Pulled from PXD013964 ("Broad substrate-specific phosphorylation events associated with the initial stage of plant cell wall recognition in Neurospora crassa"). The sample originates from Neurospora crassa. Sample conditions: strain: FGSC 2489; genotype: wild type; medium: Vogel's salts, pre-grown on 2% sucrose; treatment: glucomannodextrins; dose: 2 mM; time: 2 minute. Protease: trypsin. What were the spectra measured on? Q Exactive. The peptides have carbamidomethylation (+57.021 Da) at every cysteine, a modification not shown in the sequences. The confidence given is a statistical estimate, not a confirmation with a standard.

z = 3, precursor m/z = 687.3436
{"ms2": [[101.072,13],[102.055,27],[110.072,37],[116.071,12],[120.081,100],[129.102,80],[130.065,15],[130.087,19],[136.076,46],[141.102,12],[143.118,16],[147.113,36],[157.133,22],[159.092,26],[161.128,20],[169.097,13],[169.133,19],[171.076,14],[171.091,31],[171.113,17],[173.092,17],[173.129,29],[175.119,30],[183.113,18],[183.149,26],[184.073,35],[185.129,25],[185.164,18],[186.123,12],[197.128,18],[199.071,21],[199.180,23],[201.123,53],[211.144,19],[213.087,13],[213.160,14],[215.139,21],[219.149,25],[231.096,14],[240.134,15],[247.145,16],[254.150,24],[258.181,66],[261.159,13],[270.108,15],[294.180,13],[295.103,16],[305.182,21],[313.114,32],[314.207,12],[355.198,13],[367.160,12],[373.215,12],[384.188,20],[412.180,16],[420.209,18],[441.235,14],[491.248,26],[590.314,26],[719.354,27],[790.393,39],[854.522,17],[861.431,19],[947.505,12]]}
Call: LSATPITEVADTAAEVADSAK
Confidence in the match: 0.90
Runners-up: n/a
Modified residues: none
Chemical formula: C87H146N22O35
Monoisotopic mass: 2059.0321 Da
Intensity explained: 32%
Protein match: AMP-activated protein kinase glycogen-binding domain-containing protein (NCU06247, Q7SBR0)
Peaks accounted for: 147.11 is y(1) | 305.18 is y(3) | 420.21 is y(4) | 491.25 is y(5) | 590.31 is y(6) | 719.35 is y(7) | 790.39 is y(8) | 861.43 is y(9) | 201.12 is b(2) | 129.10 is y(1)-H2O | 130.09 is y(1)-NH3 | 183.11 is b(2)-H2O | 254.15 is b(3)-H2O | 355.20 is b(4)-H2O | 173.13 is a(2) | 441.24 is PITE internal | 102.06 is imm E